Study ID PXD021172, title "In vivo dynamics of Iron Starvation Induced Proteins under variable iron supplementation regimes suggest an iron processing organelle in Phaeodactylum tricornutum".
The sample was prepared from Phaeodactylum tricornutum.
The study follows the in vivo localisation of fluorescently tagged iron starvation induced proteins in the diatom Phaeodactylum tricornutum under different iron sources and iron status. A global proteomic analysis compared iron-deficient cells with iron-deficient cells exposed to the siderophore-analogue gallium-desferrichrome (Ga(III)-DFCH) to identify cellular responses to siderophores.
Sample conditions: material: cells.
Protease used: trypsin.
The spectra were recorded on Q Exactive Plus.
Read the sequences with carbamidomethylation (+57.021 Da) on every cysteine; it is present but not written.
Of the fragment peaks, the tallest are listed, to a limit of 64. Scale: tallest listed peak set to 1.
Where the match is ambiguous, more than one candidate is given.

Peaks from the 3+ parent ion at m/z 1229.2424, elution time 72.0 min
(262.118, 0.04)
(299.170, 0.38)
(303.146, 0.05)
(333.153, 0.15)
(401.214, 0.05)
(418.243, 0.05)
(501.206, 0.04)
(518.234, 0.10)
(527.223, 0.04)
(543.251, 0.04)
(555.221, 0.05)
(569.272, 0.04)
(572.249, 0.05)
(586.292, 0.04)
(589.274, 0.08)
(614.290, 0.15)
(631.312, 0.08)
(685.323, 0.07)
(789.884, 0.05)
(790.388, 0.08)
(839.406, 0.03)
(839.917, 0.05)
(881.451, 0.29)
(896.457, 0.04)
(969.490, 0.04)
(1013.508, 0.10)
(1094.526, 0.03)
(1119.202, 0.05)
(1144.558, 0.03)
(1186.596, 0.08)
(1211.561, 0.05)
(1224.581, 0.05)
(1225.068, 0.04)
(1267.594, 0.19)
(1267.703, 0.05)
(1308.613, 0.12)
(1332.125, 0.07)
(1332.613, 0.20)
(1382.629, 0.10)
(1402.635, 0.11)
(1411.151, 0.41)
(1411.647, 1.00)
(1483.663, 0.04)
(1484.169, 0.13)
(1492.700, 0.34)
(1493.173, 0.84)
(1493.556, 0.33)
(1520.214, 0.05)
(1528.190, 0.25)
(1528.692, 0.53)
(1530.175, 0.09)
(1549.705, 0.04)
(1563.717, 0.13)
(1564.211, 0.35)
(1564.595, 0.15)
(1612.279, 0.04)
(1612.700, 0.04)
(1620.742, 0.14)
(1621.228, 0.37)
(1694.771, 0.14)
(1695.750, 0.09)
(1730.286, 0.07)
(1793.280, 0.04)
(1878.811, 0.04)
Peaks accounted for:
y24++ M+1	1411.647
y26++ M+1	1528.692
y24++	1411.151
b3+	299.170
y27++ M+1	1564.211
y25++	1492.700
y7+	881.451
y26++	1528.190
y21++	1267.594
internal NAF	333.153
b6-NH3+	614.290
y28++	1620.742
y25-NH3++	1484.169
y27++	1563.717
y11+	1308.613
y24-NH3++	1402.635
y23++	1382.629
y13++ M+1	790.388
b6+	631.312
b7-NH3+	685.323
y22++	1332.125
y13++	789.884
y10+	1211.561
y25-H2O++	1483.663
b5-NH3+	543.251
y16++	969.490
y14++	839.406
y18++	1094.526
Match: INAFNAAYGTESCVM(diox)SFIVNRPSNEPGFYLER
Probability: 85%
Could also be: none of these [15%]
Elemental formula: C162H241N43O52S2
Precursor error: +2.1 ppm
Matched intensity: 60%
Backbone bonds with an ion: 16 of 31
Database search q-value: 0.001
From protein: Multifunctional fusion protein (rbcS, Q9TK51)
Organism: Phaeodactylum tricornutum
Measured neutral mass: 3684.705 Da
Order not shown by the fragments: I1-A3, S12-V14, M15-S16, F17-I18, N20-R21, S23-E25, P26-R32